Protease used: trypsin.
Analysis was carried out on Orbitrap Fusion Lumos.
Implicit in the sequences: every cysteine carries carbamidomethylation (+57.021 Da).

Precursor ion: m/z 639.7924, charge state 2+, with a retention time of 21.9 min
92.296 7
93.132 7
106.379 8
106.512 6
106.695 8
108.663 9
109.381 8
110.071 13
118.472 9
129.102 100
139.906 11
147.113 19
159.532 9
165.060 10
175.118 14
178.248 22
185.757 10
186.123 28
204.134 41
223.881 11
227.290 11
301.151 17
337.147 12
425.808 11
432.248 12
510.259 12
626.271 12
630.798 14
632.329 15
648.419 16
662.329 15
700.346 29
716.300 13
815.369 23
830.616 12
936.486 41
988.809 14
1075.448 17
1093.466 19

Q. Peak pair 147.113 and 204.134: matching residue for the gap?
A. Delta = 57.021; match: glycine (G) (residue mass 57.021).

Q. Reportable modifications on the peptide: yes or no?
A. Yes, this peptide has deamidation on N5.

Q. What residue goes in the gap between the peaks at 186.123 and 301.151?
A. With a residue mass of 115.027, aspartate (D) matches the gap of 115.028.

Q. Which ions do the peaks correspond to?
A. 147.113 y1; 204.134 y2; 432.248 y4; 700.346 y6; 815.369 y7; 1093.466 y9; 186.123 b2; 301.151 b3; 716.300 b6; 1075.448 b9; 129.102 y1-H2O; 110.071 imm H

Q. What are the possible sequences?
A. GKDYN[+0.9840]HMLDGK [almost certain]